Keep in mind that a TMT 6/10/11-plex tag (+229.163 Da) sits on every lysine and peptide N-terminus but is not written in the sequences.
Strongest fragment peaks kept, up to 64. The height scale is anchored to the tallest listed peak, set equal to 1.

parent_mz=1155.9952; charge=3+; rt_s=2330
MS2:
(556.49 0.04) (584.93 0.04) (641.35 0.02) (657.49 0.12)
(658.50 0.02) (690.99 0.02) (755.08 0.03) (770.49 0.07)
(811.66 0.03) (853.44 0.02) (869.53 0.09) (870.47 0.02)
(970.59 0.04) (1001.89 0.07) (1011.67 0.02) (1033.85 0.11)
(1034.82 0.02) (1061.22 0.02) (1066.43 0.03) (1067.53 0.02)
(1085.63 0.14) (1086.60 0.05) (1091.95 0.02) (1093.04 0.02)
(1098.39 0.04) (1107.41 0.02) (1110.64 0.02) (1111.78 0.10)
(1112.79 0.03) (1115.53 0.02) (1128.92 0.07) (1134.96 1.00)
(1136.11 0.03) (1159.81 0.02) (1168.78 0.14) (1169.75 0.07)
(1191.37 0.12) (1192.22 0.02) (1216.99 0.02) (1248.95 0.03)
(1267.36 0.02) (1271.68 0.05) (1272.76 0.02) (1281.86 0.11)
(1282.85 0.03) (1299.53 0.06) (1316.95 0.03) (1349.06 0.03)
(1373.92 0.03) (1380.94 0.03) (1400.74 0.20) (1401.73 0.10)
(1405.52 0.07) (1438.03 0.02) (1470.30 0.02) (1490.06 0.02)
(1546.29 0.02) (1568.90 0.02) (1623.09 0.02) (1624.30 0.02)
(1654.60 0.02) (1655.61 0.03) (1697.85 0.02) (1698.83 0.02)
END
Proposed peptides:
#1 AQVEIVTDGEEPAEM[Oxidation]IQVLGPKPALK 99%
Modified residues: oxidation on M15
Share of listed intensity explained: 53%
Bond coverage: 15 of 25
Taxon: Homo sapiens
Precursor neutral mass: 3464.964 Da
Annotated peaks:
y(4) 657.49
y(6) 1111.78
y(6)(2+) 556.49
y(7) 1168.78
y(7)(2+) 584.93
y(8) 1281.86
y(9) 1380.94
y(10)(2+) 755.08
y(11)(2+) 811.66
y(15)(2+) 1033.85
y(16)(2+) 1098.39
y(18)(2+) 1191.37
y(19)(2+) 1248.95
y(20)(2+) 1299.53
y(21)(2+) 1349.06
b(5) 770.49
b(6) 869.53
b(7) 970.59
b(8) 1085.63
b(10) 1271.68
b(11) 1400.74
b(13) 1568.90
b(14) 1697.85
b(18)(2+) 1093.04
y(4)+i 658.50
b(6)+i 870.47
b(8)+i 1086.60
y(6)+i 1112.79
y(7)+i 1169.75
b(10)+i 1272.76
y(8)+i 1282.85
b(11)+i 1401.73
b(14)+i 1698.83

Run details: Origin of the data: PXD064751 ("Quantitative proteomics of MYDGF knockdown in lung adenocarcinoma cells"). The sample was sourced from Homo sapiens. The study examines which biological processes MYDGF regulates in lung cells, following its identification as a candidate regulator in EGFR wild-type lung adenocarcinoma. Cells from a normal lung fibroblast line, an EGFR wild-type and an EGFR-mutant adenocarcinoma line were treated with control or MYDGF siRNA and compared by TMT 6-plex proteomics. All six runs are strong cation exchange fractions of one pooled TMT mix. Peptides were generated by digestion with trypsin. Fragmentation: CID; instrument: Orbitrap Fusion Lumos. The fragment scans are low resolution (about ±0.5 m/z).